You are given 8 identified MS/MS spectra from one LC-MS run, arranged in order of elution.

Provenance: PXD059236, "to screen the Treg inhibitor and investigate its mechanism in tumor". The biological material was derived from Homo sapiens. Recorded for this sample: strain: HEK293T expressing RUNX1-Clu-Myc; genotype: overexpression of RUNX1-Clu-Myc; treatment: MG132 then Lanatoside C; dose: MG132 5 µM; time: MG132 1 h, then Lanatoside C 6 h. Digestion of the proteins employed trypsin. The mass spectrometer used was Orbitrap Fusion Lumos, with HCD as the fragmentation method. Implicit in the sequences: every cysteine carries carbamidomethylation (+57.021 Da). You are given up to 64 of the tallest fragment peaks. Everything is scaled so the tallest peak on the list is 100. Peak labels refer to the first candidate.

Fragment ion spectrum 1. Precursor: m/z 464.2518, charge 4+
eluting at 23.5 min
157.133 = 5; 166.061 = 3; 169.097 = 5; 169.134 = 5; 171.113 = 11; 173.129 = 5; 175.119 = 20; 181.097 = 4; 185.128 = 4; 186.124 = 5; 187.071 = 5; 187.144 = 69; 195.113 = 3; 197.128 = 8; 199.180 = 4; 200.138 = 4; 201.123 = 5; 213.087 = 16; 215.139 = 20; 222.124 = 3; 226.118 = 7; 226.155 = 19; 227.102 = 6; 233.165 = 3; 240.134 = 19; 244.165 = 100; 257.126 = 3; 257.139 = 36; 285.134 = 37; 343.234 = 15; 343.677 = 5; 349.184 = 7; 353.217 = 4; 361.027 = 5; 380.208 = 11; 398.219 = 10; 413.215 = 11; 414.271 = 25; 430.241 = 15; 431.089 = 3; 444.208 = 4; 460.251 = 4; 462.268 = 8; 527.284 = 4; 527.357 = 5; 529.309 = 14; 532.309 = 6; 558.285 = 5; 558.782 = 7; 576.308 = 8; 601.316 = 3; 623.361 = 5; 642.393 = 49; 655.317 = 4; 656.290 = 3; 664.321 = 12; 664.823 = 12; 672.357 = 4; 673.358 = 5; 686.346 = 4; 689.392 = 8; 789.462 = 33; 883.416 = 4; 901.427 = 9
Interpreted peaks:
244.165: y2
343.234: y3
414.271: y4
527.357: y5
215.139: b2
601.316: b5
672.357: b6
558.285: b10++
664.321: b12++
226.155: y2-H2O
197.128: b2-H2O
655.317: b12-H2O++
187.144: a2
157.133: int IA-CO
171.113: int AV
185.128: int IA
186.124: int KG
187.071: int GE
200.138: int AK
213.087: int PD
227.102: int EP
444.208: int KGEE
664.823: b12++ iso1
Best hit: TLEKEAKGEEPDIAVPK
Probability: 99%
Close rivals: nothing close
Formula: C81H136N20O29; Theoretical neutral mass: 1852.9782 Da

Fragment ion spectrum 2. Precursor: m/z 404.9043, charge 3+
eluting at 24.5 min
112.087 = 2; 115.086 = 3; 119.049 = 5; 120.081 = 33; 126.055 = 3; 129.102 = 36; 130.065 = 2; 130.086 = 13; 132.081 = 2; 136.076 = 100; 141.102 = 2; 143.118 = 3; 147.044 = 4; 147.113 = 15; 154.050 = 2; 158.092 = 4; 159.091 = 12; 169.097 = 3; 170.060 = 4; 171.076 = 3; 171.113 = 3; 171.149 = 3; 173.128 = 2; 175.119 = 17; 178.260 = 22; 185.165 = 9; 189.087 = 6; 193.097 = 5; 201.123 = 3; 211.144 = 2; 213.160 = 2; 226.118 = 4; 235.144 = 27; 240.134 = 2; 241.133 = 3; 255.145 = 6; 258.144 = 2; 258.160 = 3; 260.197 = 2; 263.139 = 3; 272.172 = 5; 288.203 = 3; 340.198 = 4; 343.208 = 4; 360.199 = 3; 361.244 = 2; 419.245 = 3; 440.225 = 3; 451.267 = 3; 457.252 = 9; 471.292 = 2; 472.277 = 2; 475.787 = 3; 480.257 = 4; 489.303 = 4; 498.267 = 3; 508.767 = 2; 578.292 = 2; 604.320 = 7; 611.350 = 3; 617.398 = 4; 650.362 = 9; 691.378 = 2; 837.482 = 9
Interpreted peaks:
147.113: y1
260.197: y2
361.244: y3
489.303: y4
617.398: y5
837.482: y7
419.245: y7++
475.787: y8++
263.139: b2
129.102: y1-H2O
130.086: y1-NH3
471.292: y4-H2O
472.277: y4-NH3
578.292: b5-H2O
235.144: a2
143.118: int LG-CO
171.113: int LG
185.165: int VL-CO
213.160: int VL
136.076: imm. Y
Best hit: YVLGYKQTLK
Probability: 99%
Close rivals: nothing close
Formula: C58H93N13O15; Theoretical neutral mass: 1211.6914 Da
Probable co-eluting peptide: KGPQSLFNAPR/3 at m/z 405.56, with y1 175.119, y2 272.172, y3 343.208, y4 457.252, b5 498.267, y5 604.320, b6 611.350

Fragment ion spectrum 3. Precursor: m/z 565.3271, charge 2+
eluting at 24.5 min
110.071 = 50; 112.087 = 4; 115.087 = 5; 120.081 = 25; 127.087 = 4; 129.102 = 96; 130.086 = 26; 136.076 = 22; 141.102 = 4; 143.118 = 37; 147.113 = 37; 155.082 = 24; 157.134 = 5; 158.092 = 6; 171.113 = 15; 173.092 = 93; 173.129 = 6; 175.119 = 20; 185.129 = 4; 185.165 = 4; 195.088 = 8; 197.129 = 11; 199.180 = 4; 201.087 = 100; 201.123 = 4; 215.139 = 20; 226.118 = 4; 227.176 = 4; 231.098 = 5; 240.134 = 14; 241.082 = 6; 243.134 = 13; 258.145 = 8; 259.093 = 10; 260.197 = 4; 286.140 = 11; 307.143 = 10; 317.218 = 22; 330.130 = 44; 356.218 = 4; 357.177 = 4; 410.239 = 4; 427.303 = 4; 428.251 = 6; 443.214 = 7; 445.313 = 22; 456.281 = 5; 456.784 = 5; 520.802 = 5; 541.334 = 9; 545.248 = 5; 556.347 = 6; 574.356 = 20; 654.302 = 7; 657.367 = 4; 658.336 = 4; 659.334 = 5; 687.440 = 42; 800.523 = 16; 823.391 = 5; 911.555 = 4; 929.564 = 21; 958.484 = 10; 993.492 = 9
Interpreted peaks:
147.113: y1
260.197: y2
317.218: y3
445.313: y4
574.356: y5
687.440: y6
800.523: y7
929.564: y8
201.087: b2
330.130: b3
443.214: b4
129.102: y1-H2O
130.086: y1-NH3
427.303: y4-H2O
556.347: y5-H2O
911.555: y8-H2O
456.281: y8-H2O++
520.802: y9-H2O++
173.092: a2
199.180: int IL-CO
215.139: int EI-CO
227.176: int IL
231.098: int EE-CO
240.134: int EK-H2O
241.082: int EE-H2O
243.134: int EI
258.145: int EK
259.093: int EE
356.218: int EIL
428.251: int LEKG
456.784: y8-H2O++ iso1
Best hit: AEEILEKGLK
Probability: 99%
Close rivals: nothing close
Formula: C50H88N12O17; Theoretical neutral mass: 1128.6390 Da
Probable co-eluting peptide: AVDALLTHCK/2 at m/z 564.30, with b2 171.113, b3 286.140, y2 307.143, b4 357.177, y4 545.248, y5 658.336

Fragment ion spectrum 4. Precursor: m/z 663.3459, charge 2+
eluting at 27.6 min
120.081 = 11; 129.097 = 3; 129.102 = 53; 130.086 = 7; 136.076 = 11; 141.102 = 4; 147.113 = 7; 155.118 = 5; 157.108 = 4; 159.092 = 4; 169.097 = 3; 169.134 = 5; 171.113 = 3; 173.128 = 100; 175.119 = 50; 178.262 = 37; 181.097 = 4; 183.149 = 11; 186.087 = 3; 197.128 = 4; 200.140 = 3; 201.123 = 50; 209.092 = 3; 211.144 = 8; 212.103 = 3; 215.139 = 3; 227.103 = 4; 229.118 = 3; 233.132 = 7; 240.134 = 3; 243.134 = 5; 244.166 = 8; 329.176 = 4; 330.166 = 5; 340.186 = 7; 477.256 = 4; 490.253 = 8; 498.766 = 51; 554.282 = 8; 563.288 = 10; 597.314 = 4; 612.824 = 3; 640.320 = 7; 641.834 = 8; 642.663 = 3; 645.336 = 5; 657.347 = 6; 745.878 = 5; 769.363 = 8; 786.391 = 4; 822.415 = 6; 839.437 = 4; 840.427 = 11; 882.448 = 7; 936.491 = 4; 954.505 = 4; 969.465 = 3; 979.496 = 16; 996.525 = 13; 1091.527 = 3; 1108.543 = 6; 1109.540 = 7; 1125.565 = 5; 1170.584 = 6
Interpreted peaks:
175.119: y1
657.347: y4
786.391: y5
996.525: y7
498.766: y7++
1125.565: y8
563.288: y8++
612.824: y9++
201.123: b2
330.166: b3
157.108: y1-H2O
477.256: y3-NH3
640.320: y4-NH3
769.363: y5-NH3
882.448: y6-NH3
979.496: y7-NH3
490.253: y7-NH3++
1108.543: y8-NH3
554.282: y8-H2O++
173.128: a2
183.149: int PL-CO
209.092: int EP-H2O
211.144: int PL
215.139: int LE-CO
227.103: int EP
229.118: int VE
243.134: int LE
340.186: int EPL
822.415: int PLEYYR
136.076: imm. Y
1109.540: y8-NH3 iso1
Best hit: TVEPLEYYRR
Probability: 99%
Close rivals: nothing close
Formula: C60H92N16O18; Theoretical neutral mass: 1324.6776 Da

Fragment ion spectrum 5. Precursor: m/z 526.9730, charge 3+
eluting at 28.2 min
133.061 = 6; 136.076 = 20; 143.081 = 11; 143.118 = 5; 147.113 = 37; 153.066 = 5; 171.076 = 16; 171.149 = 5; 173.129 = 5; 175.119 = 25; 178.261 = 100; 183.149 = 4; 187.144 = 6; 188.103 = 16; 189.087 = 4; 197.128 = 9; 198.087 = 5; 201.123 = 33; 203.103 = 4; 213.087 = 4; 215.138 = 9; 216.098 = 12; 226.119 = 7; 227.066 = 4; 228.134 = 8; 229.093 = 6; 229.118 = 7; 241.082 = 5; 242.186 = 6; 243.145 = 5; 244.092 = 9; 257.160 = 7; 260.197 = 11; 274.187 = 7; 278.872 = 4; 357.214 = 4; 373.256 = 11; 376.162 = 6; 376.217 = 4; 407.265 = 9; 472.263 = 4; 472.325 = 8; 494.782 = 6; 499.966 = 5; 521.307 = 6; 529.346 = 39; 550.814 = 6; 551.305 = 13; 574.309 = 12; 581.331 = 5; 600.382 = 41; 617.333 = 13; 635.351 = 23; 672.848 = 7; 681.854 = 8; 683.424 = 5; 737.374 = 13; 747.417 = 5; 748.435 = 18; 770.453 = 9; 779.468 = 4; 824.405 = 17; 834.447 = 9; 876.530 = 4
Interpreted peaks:
175.119: y1
274.187: y2
373.256: y3
472.325: y4
529.346: y5
600.382: y6
747.417: y7
834.447: y8
242.186: b2
257.160: y2-NH3
683.424: y7-CH4SO
770.453: y8-CH4SO
228.134: int AGV
357.214: int KEV
Best hit: KLKEVFSM[+15.9949]AGVVVR
Probability: 99%
Close rivals: nothing close
Formula: C71H123N19O19S; Theoretical neutral mass: 1577.8963 Da

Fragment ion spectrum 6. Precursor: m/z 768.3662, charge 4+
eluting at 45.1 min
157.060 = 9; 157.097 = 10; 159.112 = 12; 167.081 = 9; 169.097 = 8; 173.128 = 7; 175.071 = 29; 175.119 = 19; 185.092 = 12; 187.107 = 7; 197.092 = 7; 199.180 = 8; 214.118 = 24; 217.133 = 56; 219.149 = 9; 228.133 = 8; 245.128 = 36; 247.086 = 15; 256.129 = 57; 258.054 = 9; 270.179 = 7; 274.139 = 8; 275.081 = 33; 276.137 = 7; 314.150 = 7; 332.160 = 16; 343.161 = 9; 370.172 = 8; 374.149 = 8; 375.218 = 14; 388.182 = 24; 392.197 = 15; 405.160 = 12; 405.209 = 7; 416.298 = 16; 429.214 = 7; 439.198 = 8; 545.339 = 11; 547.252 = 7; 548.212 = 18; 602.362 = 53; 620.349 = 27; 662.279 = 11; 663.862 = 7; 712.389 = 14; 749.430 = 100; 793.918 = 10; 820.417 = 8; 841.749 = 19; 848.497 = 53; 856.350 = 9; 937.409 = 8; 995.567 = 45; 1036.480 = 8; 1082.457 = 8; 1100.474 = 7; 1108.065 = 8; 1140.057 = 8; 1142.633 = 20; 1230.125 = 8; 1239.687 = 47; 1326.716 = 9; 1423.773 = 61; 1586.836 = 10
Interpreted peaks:
175.119: y1
416.298: y3
545.339: y4
602.362: y5
749.430: y6
375.218: y6++
848.497: y7
995.567: y8
1142.633: y9
1239.687: y10
620.349: y10++
1326.716: y11
663.862: y11++
1423.773: y12
712.389: y12++
1586.836: y13
793.918: y13++
1140.057: y19++
841.749: y21+++
175.071: b2
274.139: b3
388.182: b4
548.212: b5
1108.065: y19-CH4SO++
157.060: b2-H2O
256.129: b3-H2O
370.172: b4-H2O
157.097: int PS-CO
159.112: int SV-CO
167.081: int PS-H2O
169.097: int SV-H2O
185.092: int PS
187.107: int SV
214.118: int VN
217.133: int PF-CO
245.128: int PF
247.086: int NC-CO
275.081: int NC
276.137: int M[+15.9949]K
314.150: int PFS-H2O
332.160: int PFS
374.149: int VNC
392.197: int PFF
405.160: int CPF
429.214: int PSPF
439.198: int M[+15.9949]KY
547.252: int PFSSQ
662.279: int PFSSQD
Best hit: SSVNCPFSSQDM[+15.9949]KYPSPFFVFGEKIR
Probability: 99%
Close rivals: nothing close
Formula: C139H204N34O41S2; Theoretical neutral mass: 3069.4365 Da

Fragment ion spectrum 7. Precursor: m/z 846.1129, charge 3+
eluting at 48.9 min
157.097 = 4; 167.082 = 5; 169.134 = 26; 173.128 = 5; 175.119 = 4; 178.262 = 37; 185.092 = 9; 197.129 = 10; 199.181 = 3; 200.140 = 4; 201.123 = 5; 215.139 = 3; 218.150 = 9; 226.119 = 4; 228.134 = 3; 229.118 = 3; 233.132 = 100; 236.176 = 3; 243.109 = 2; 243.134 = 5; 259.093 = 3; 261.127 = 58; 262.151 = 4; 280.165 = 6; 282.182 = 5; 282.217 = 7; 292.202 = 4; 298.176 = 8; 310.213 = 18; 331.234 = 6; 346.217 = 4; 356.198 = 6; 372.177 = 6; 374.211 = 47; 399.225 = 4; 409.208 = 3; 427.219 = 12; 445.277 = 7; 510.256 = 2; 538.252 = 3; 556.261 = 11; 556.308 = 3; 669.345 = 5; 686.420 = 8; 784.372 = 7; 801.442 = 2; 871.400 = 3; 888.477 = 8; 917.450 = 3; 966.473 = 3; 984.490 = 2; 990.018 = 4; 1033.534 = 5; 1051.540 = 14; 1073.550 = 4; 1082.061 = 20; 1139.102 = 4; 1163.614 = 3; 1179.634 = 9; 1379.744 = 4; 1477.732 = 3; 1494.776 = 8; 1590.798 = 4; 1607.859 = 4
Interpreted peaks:
218.150: y2
331.234: y3
445.277: y4
686.420: y6
801.442: y7
888.477: y8
1051.540: y9
1179.634: y10
1379.744: y12
1494.776: y13
1607.859: y14
990.018: y17++
1033.534: y18++
1082.061: y19++
261.127: b2
374.211: b3
200.140: y2-H2O
201.123: y2-NH3
556.308: y5-NH3
1073.550: y19-NH3++
197.129: b2-CH4SO
310.213: b3-CH4SO
356.198: b3-H2O
917.450: b16-NH3++
233.132: a2
346.217: a3
157.097: int PS-CO
167.082: int PS-H2O
185.092: int PS
215.139: int LE-CO
228.134: int NL
229.118: int LD
243.109: int QN
243.134: int LE
259.093: int EE
280.165: int IPS-H2O
298.176: int IPS
372.177: int LEE
427.219: int PSLE
556.261: int PSLEE
669.345: int PSLEEL
Best hit: M[+15.9949]IIPSLEELDSLKYSDLQNLAK
Probability: 99%
Close rivals: nothing close
Formula: C112H186N26O38S; Theoretical neutral mass: 2535.3142 Da

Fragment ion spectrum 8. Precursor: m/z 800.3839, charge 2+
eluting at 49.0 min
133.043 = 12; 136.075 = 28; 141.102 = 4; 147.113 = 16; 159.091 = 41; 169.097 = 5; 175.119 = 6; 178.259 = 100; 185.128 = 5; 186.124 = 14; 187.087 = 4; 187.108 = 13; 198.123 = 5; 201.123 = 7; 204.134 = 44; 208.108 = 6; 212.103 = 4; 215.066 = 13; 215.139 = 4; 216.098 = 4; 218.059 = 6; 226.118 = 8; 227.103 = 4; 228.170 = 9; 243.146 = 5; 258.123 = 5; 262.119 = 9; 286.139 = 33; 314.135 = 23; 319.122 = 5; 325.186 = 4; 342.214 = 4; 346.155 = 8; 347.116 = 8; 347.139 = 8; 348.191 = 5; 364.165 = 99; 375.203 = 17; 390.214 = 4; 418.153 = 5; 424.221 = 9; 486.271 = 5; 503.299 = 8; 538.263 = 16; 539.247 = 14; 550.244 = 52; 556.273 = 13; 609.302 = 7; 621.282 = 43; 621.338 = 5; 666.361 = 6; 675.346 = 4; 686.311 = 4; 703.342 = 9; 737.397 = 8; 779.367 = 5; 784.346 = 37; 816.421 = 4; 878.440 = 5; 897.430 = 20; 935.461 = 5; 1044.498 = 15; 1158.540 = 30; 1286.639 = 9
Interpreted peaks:
147.113: y1
204.134: y2
364.165: y3
550.244: y4
621.282: y5
784.346: y6
897.430: y7
1044.498: y8
1158.540: y9
1286.639: y10
215.066: b2
314.135: b3
556.273: b5
703.342: b6
816.421: b7
186.124: y2-H2O
187.108: y2-NH3
346.155: y3-H2O
347.139: y3-NH3
424.221: b4-H2O
538.263: b5-H2O
539.247: b5-NH3
686.311: b6-NH3
286.139: a3
675.346: a6
218.059: int CG
228.170: int VK
243.146: int KN
258.123: int AW
262.119: int NF
319.122: int WC-CO
342.214: int VKN
347.116: int WC
348.191: int LYA
375.203: int NFL
390.214: int KNF
418.153: int AWC
503.299: int KNFL
133.043: imm. C(cam)
136.075: imm. Y
159.091: imm. W
Best hit: [+42.0106]-GDVKNFLYAWCGK
Probability: 99%
Close rivals: nothing close
Formula: C74H106N18O20S; Theoretical neutral mass: 1598.7551 Da